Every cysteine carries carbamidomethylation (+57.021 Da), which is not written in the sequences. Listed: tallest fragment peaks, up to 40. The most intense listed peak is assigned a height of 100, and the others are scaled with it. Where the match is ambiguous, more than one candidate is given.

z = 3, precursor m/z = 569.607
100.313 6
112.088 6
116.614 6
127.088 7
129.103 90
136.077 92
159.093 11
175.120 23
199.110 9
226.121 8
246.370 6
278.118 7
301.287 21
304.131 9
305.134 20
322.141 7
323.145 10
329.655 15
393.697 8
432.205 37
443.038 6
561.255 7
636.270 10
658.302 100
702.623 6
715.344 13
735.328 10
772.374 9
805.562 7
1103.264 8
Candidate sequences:
#1 YNDKDVWKPEPCR	firm, 99%
PTMs: only the fixed ones | Chemical formula: C75H111N21O23S | Share of listed intensity explained: 61% | Protein match: Collagen alpha-1(II) chain (COL2A1, P02458) | Position in protein: 41-53 | Observed mass: 1705.799 Da | Order not shown by the fragments: D3-D5, P11-C12
What each peak is: 175.120 (y1), 432.205 (y3), 561.255 (y4), 658.302 (y5), 329.655 (y5^2), 393.697 (y6^2), 715.344 (y11^2), 772.374 (y12^2), 278.118 (b2), 636.270 (b5), 735.328 (b6), 112.088 (imm(R-NH3)), 136.077 (imm(Y)), 159.093 (imm(W))

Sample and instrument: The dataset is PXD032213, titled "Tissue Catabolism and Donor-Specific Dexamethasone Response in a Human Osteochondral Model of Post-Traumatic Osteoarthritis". The biological source of the sample is Homo sapiens. Sample details: material: explant culture medium; clinical group: normal (Collins grade 0-1); treatment: no treatment; time: pooled medium days 3-21; medium: low-glucose phenol red-free DMEM. Proteins were proteolysed with trypsin. The measurements used Q Exactive HF-X as the mass spectrometer and HCD for fragmentation.